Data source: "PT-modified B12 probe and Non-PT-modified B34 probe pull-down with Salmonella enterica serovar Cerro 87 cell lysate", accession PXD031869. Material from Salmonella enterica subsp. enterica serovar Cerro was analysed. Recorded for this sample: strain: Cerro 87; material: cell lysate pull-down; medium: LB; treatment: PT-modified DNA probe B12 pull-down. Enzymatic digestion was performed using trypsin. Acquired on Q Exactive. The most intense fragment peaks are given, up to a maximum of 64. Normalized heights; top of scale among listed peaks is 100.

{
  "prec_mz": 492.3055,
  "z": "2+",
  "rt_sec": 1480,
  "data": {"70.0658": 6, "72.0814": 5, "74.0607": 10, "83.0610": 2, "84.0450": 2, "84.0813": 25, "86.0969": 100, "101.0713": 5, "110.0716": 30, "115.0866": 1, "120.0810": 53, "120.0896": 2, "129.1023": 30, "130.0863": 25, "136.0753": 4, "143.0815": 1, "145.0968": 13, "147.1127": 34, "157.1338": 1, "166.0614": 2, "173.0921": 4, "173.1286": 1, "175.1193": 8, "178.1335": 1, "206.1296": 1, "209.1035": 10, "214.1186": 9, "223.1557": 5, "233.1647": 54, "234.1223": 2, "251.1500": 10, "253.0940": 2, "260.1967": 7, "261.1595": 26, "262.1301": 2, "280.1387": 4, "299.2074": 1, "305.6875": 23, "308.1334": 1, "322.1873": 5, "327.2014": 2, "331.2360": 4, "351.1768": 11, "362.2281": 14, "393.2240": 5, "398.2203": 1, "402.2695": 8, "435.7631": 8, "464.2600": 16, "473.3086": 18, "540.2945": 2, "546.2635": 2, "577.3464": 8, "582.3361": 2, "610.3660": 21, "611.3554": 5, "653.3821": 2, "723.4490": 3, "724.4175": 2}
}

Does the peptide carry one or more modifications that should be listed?
None.

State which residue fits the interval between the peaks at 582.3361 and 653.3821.
The spacing comes out at 71.0460. That corresponds to alanine (A), residue mass 71.0371.

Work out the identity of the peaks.
84.0813 Imm-K-NH3; 86.0969 Imm-L/I; 110.0716 Imm-H; 115.0866 int AA-CO; 120.0810 Imm-F; 129.1023 y1-H2O; 130.0863 y1-NH3; 143.0815 int AA; 147.1127 y1; 209.1035 int HA; 214.1186 int AAA; 223.1557 int LH-CO; 233.1647 a2; 251.1500 int LH; 260.1967 y2; 261.1595 b2; 280.1387 int HAA; 305.6875 y6^2; 322.1873 int LHA; 327.2014 int AAAL; 331.2360 y3; 351.1768 int HAAA; 362.2281 y7^2; 393.2240 int LHAA; 398.2203 int FLH; 402.2695 y4; 435.7631 y8^2; 473.3086 y5; 582.3361 b5; 610.3660 y6; 653.3821 b6; 723.4490 y7; 724.4175 b7

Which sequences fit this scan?
LFLHAAALK
P(correct): 99%